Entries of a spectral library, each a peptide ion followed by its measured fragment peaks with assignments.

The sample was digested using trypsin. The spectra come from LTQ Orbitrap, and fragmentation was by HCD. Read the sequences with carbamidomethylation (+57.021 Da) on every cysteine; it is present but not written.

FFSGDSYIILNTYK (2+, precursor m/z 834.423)
{120.081, 100.0} <Imm-F>,
{129.102, 13.8} <y1-H2O>,
{130.087, 4.5} <y1-NH3>,
{136.076, 14.6} <Imm-Y>,
{147.113, 7.0} <y1>,
{159.092, 4.8},
{173.129, 6.1},
{175.119, 6.6},
{183.150, 3.9},
{186.124, 3.7},
{187.144, 6.2},
{197.129, 5.0},
{201.123, 18.5},
{213.161, 4.8},
{215.138, 8.0},
{216.099, 3.5} <internal NT>,
{227.175, 3.9} <internal II>,
{229.119, 12.1},
{232.075, 3.4},
{235.109, 3.4} <internal FS>,
{244.130, 3.4},
{260.088, 4.9} <internal SGD>,
{267.149, 58.4} <a2>,
{286.140, 4.2},
{295.145, 15.5} <b2>,
{310.175, 4.4} <y2>,
{387.152, 5.6},
{399.226, 4.8},
{411.225, 4.3} <y3>,
{492.174, 3.5},
{525.267, 12.4} <y4>,
{623.265, 6.6},
{638.352, 17.3} <y5>,
{663.360, 5.0},
{729.393, 4.2},
{736.356, 6.2},
{751.434, 16.3} <y6>,
{785.946, 3.3},
{816.421, 3.5},
{820.510, 5.4},
{824.419, 3.8},
{825.425, 4.6},
{864.519, 12.0} <y7>,
{947.507, 6.5},
{958.482, 4.3},
{994.411, 4.1},
{1001.498, 5.6},
{1006.540, 5.9},
{1027.586, 7.3} <y8>,
{1040.489, 3.5},
{1114.612, 7.3} <y9>,
{1151.598, 3.9},
{1155.524, 7.3},
{1268.635, 3.4},
{1272.660, 4.7},
{1273.680, 4.0},
{1286.665, 10.4} <y11>,
{1325.651, 5.0},
{1326.630, 5.6},
{1329.697, 14.3},
{1336.690, 4.8},
{1353.664, 8.3},
{1355.660, 5.2},
{1373.695, 22.4} <y12>
Confidence: almost certain

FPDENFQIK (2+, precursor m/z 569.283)
{120.081, 100.0} <Imm-F>,
{126.055, 5.2},
{129.102, 33.7} <y1-H2O>,
{130.086, 18.3} <y1-NH3>,
{136.076, 50.2},
{141.102, 4.1},
{143.118, 5.2},
{147.113, 28.4} <y1>,
{157.133, 36.3},
{159.092, 6.3},
{171.076, 5.3},
{173.129, 6.0},
{175.119, 7.0},
{185.093, 12.6} <internal PD-CO>,
{185.127, 13.3},
{189.087, 5.2},
{197.128, 4.5},
{199.145, 5.4},
{201.124, 19.2},
{203.103, 7.1},
{207.113, 4.0},
{209.128, 5.5},
{213.087, 19.6} <internal PD>,
{217.083, 4.7},
{217.133, 11.9} <a2>,
{219.150, 9.1},
{227.141, 6.3},
{231.098, 8.2},
{235.109, 4.2},
{245.131, 6.6} <b2>,
{247.143, 5.1},
{249.160, 5.3},
{260.197, 11.5} <y2>,
{294.183, 5.0},
{310.177, 10.1},
{334.178, 3.9},
{342.131, 5.5} <internal PDE>,
{370.246, 4.6} <y3-H2O>,
{388.257, 4.2} <y3>,
{419.159, 5.0},
{456.172, 6.7} <internal PDEN>,
{487.235, 4.9} <y8-NH3++>,
{495.748, 66.1} <y8++>,
{504.260, 5.8},
{575.294, 7.3},
{586.324, 5.0},
{603.240, 6.6} <b5>,
{649.370, 7.5} <y5>,
{705.377, 13.8},
{714.273, 5.5},
{722.362, 19.9},
{731.298, 5.7} <internal PDENFQ>,
{757.435, 5.6},
{778.419, 18.6} <y6>,
{798.370, 8.8},
{851.402, 6.6},
{876.415, 5.7} <y7-NH3>,
{890.446, 8.3},
{893.437, 51.4} <y7>,
{910.371, 5.1},
{920.495, 4.2},
{922.477, 4.9},
{952.450, 13.8},
{990.491, 22.9} <y8>
Confidence: almost certain

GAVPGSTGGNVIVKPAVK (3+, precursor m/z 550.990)
{120.081, 24.2},
{129.066, 7.4} <b2>,
{129.102, 43.1} <y1-H2O>,
{130.087, 9.8} <y1-NH3>,
{133.043, 4.6},
{136.076, 34.9},
{142.087, 10.8},
{143.118, 8.1},
{147.112, 18.9} <y1>,
{155.082, 10.4},
{157.134, 4.8},
{159.077, 4.9},
{173.129, 7.2},
{175.119, 15.6},
{183.114, 10.5},
{185.165, 26.3},
{186.125, 5.9},
{187.108, 5.6},
{187.145, 5.2},
{201.124, 9.2},
{213.160, 15.4},
{215.140, 7.2},
{228.134, 12.6} <b3>,
{240.063, 100.0},
{242.115, 4.8},
{243.109, 4.5},
{268.167, 6.4},
{288.205, 7.3},
{373.189, 5.2},
{396.262, 5.9} <y4-H2O>,
{414.273, 15.9} <y4>,
{423.200, 4.8},
{429.713, 5.8},
{469.613, 5.9},
{475.279, 24.2} <y15+++>,
{486.272, 5.3},
{533.271, 5.0},
{541.283, 5.8},
{541.786, 7.3},
{542.373, 6.7} <y5>,
{554.221, 5.4},
{571.249, 8.6},
{583.226, 6.7},
{601.306, 16.3},
{635.380, 5.4} <y13++>,
{641.435, 15.0} <y6>,
{644.367, 6.8},
{656.833, 5.4},
{663.888, 14.8} <y14++>,
{670.318, 12.1},
{704.366, 4.5},
{712.419, 34.7} <y15++>,
{713.409, 6.5},
{754.524, 16.4} <y7>,
{774.306, 4.9},
{783.395, 5.8},
{800.403, 7.0},
{858.437, 4.6},
{862.470, 57.2},
{873.471, 5.5},
{882.466, 4.6},
{887.399, 7.5},
{987.460, 4.4},
{1082.639, 8.9}
Confidence: almost certain

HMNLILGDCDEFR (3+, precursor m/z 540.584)
{120.081, 97.0} <Imm-F>,
{127.087, 8.1},
{129.103, 30.5},
{130.086, 12.8},
{131.118, 99.7},
{133.043, 9.1} <Imm-C(cam)>,
{136.076, 52.5},
{143.118, 10.8},
{147.113, 29.8},
{155.082, 37.7},
{158.093, 10.1} <y1-NH3>,
{159.092, 11.9},
{173.129, 10.4},
{175.119, 18.3} <y1>,
{183.149, 86.1},
{187.070, 7.2},
{197.129, 9.4},
{201.124, 17.8},
{208.097, 17.2},
{211.144, 41.7},
{214.156, 13.9},
{215.139, 10.6},
{225.123, 32.1},
{226.154, 10.4},
{242.149, 63.8},
{254.150, 44.0},
{284.170, 8.5},
{292.132, 9.3},
{322.187, 8.7} <y2>,
{325.226, 9.9},
{341.192, 9.0},
{353.220, 21.7},
{357.251, 23.4},
{383.150, 8.8} <b3>,
{451.229, 7.7} <y3>,
{452.288, 7.3},
{468.240, 7.6} <a4>,
{472.238, 16.4},
{496.232, 38.0} <b4>,
{552.296, 7.8},
{584.294, 100.0},
{587.261, 15.9},
{609.314, 14.1} <b5>,
{640.841, 11.6},
{665.364, 7.6},
{713.415, 7.7},
{716.304, 34.3},
{726.295, 16.3} <y5>,
{764.367, 10.0},
{779.419, 13.9} <b7>,
{780.381, 8.5},
{815.373, 55.5},
{876.481, 13.5},
{896.444, 8.1},
{898.333, 24.4} <y7>,
{899.353, 7.0},
{914.443, 58.8},
{933.514, 15.8},
{934.496, 7.7},
{1011.422, 12.8} <y8>,
{1013.508, 7.7},
{1070.542, 24.6},
{1167.579, 58.3},
{1169.607, 12.5}
Confidence: almost certain

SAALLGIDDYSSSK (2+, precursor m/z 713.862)
{120.081, 21.5},
{127.776, 14.1},
{129.102, 42.6} <y1-H2O>,
{130.086, 15.0} <y1-NH3>,
{131.082, 17.3} <a2>,
{133.043, 19.1},
{133.062, 15.0},
{136.075, 72.9} <Imm-Y>,
{143.119, 15.2},
{147.113, 23.0} <y1>,
{153.246, 12.2},
{155.082, 15.3},
{159.076, 41.1} <b2>,
{173.129, 13.8},
{175.120, 25.9},
{185.093, 26.6},
{185.130, 14.3} <internal AL>,
{185.166, 14.5},
{187.071, 13.0},
{199.181, 21.5} <internal LL-CO>,
{201.124, 27.4},
{227.177, 18.5} <internal LL>,
{230.113, 93.0} <b3>,
{235.110, 12.4},
{244.092, 17.7},
{315.133, 22.3},
{320.482, 12.0},
{322.190, 22.0},
{325.184, 20.1} <b4-H2O>,
{341.060, 12.7},
{343.198, 46.9} <b4>,
{355.166, 13.1},
{408.203, 16.6} <y4>,
{437.107, 12.6},
{571.276, 15.6} <y5>,
{614.339, 25.1},
{665.373, 14.7},
{696.330, 15.2},
{798.390, 31.3},
{801.331, 25.7} <y7>,
{897.457, 27.2},
{914.411, 19.3} <y8>,
{971.427, 100.0} <y9>,
{997.494, 21.9},
{998.499, 34.1},
{1084.511, 46.2} <y10>,
{1085.534, 16.6},
{1111.568, 19.7},
{1202.619, 20.9}
Confidence: almost certain

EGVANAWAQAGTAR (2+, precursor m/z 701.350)
{120.081, 31.7},
{129.103, 37.9},
{130.086, 13.8},
{133.043, 28.7},
{136.076, 50.7},
{143.119, 11.9},
{147.113, 27.2},
{157.061, 23.5},
{159.077, 12.8} <a2>,
{159.092, 13.3} <Imm-W>,
{169.061, 17.5} <b2-H2O>,
{174.058, 16.6},
{175.119, 42.4} <y1>,
{186.088, 22.8},
{187.071, 37.8} <b2>,
{198.088, 15.1},
{220.075, 30.6},
{229.118, 14.2},
{240.134, 21.8},
{242.151, 14.9},
{244.091, 11.7},
{248.071, 41.7},
{249.161, 11.8},
{250.119, 26.2},
{258.143, 12.9} <a3>,
{262.143, 13.0},
{268.130, 19.2} <b3-H2O>,
{286.140, 23.7} <b3>,
{301.097, 26.2},
{319.107, 17.4},
{363.522, 12.0},
{404.227, 21.3} <y4>,
{420.229, 15.0},
{475.266, 22.2} <y5>,
{513.620, 11.4},
{515.334, 16.5},
{524.244, 20.6} <b6-H2O>,
{603.321, 36.4} <y6>,
{670.374, 15.4},
{674.359, 99.6} <y7>,
{682.326, 18.2},
{684.351, 45.5},
{693.327, 19.9},
{860.440, 100.0} <y8>,
{866.414, 52.2},
{867.418, 57.8},
{886.441, 27.2},
{922.400, 15.1},
{931.486, 42.8} <y9>,
{932.477, 28.1},
{982.447, 26.3},
{1045.529, 58.6} <y10>,
{1046.505, 17.9},
{1083.502, 19.2},
{1101.541, 24.3},
{1116.550, 27.3} <y11>,
{1154.500, 23.6}
Confidence: almost certain